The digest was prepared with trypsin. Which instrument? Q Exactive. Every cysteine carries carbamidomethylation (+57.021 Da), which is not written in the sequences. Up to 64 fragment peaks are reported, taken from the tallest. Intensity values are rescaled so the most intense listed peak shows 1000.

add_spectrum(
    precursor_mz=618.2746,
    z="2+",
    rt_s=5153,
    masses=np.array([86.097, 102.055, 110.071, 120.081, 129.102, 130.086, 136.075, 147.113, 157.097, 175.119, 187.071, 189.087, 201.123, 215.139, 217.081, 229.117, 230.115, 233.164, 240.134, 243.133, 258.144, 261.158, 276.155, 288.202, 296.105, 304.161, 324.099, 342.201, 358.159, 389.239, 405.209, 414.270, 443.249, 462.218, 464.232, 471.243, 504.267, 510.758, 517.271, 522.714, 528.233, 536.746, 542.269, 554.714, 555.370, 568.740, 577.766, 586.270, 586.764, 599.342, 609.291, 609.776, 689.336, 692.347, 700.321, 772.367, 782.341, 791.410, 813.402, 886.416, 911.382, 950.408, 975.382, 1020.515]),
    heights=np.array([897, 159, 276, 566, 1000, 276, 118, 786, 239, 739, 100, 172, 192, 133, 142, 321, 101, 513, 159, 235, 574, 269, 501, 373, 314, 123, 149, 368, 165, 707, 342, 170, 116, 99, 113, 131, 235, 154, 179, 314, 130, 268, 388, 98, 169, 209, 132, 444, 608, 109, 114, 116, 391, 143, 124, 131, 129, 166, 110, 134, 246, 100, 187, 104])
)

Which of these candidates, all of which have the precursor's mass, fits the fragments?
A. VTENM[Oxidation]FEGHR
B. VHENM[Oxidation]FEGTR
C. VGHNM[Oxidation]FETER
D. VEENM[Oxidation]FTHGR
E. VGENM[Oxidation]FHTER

Best fit: E

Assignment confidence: highly likely, 90%
Explained peaks: 102.055 Imm-E, 110.071 Imm-H, 120.081 Imm-F, 129.102 a2, 157.097 b2, 175.119 y1, 258.144 a3, 304.161 y2, 405.209 y3, 536.746 y9-CH4SO++, 542.269 y4, 568.740 y9++, 689.336 y5, 772.367 y6-CH4SO, 886.416 y7-CH4SO, 950.408 y7